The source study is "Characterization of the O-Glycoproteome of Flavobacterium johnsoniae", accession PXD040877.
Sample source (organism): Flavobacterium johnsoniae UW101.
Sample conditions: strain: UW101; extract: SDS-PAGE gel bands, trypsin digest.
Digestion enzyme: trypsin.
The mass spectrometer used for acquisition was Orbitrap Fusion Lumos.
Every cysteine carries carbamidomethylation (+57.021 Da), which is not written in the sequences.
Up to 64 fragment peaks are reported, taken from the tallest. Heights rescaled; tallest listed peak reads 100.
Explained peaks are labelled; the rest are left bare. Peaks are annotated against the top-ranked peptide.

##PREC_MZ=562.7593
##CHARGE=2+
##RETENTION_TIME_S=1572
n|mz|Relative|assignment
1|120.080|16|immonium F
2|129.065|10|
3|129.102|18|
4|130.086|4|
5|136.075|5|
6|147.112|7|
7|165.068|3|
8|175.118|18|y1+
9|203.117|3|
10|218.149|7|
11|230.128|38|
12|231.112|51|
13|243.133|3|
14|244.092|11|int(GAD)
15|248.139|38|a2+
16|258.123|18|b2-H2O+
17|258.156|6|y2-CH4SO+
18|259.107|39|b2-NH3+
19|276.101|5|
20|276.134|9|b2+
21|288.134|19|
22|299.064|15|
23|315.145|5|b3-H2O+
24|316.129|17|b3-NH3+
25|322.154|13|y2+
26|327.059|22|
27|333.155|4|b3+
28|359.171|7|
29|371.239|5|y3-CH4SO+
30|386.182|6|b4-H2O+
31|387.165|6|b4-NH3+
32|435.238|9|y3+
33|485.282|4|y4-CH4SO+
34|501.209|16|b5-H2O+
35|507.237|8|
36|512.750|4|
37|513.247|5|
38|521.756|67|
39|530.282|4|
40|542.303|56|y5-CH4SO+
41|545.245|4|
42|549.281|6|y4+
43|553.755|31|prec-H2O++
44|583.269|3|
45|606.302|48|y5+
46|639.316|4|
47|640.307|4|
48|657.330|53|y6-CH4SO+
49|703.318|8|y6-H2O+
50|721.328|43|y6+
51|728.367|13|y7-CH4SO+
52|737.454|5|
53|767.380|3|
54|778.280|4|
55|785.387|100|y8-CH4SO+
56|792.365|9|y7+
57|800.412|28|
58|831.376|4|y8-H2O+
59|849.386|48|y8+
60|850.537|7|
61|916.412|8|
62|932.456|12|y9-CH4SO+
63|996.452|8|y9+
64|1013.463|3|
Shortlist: {"QFGADGNLM[Oxidation]R": "99%"}
Modified residues: oxidation on M9; Elemental formula: C46H73N15O16S; Calculated mass: 1123.5080 Da; Precursor mass error: -3.6 ppm; Backbone bonds with an ion: 9 of 9; Protein's organism: Flavobacterium johnsoniae; Measured neutral mass: 1123.504 Da